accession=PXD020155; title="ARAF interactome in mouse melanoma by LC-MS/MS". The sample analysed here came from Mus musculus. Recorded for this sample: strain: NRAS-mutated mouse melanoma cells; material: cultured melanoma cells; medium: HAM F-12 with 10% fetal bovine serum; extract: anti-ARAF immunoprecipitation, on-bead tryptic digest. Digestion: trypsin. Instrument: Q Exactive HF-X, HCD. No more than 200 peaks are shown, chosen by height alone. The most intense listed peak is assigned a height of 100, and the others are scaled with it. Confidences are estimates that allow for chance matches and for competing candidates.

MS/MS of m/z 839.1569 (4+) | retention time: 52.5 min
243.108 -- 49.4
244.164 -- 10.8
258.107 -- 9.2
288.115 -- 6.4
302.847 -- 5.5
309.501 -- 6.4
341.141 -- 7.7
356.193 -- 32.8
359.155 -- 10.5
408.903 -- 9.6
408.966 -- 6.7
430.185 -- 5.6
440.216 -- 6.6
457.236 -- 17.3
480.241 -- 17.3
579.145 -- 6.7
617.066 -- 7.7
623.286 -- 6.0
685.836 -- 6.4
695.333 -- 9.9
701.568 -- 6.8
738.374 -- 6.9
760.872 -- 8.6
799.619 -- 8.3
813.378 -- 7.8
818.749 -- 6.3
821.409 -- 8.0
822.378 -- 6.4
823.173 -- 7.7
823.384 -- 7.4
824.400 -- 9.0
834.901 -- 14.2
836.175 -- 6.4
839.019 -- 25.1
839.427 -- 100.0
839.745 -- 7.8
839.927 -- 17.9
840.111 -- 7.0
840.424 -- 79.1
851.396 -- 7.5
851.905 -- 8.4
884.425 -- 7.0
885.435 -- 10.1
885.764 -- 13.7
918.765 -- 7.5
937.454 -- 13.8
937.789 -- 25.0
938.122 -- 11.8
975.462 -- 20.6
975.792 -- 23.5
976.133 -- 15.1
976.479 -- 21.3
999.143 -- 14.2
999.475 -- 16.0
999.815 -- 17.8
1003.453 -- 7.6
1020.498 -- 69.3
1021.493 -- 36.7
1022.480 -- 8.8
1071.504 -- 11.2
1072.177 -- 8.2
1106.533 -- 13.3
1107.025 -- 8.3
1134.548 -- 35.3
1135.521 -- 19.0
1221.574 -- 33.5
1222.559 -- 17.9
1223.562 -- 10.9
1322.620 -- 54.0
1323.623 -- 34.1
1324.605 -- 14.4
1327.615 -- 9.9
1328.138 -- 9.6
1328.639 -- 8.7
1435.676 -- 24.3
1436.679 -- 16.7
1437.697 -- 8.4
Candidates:
1. AADTANGVELEAPRQEPSFHVSSWEKEGSPK (probable)
Bond coverage: 11 of 30
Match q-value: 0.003
Protein: Proline-rich coiled-coil 2B (Prrc2b, F8WHT3)
Organism: Mus musculus
Precursor neutral mass: 3352.598 Da
Residues whose order the peaks leave open: A1-D3, G7-V8, E9-E11, P13-E16, P17-F19, H20-V21, S22-S29, P30-K31
Fragment ions: 243.108 (internal ANG), 244.164 (y2), 258.107 (b3), 288.115 (internal ADT), 341.141 (b4-H2O), 359.155 (b4), 430.185 (b5), 685.836 (y12++), 834.901 (prec-NH3++++), 851.396 (y15++), 851.905 (y15++ M+1), 885.435 (y23+++), 885.764 (y23+++ M+1), 937.454 (y25+++), 937.789 (y25+++ M+1), 938.122 (y25+++ M+2), 975.462 (y26+++), 975.792 (y26+++ M+1), 976.133 (y26+++ M+2), 999.143 (y27+++), 999.475 (y27+++ M+1), 999.815 (y27+++ M+2), 1071.504 (b11), 1106.533 (y19++), 1107.025 (y19++ M+1), 1134.548 (y10), 1221.574 (b13-H2O), 1222.559 (b13-NH3), 1223.562 (b13-NH3 M+1), 1327.615 (y23++)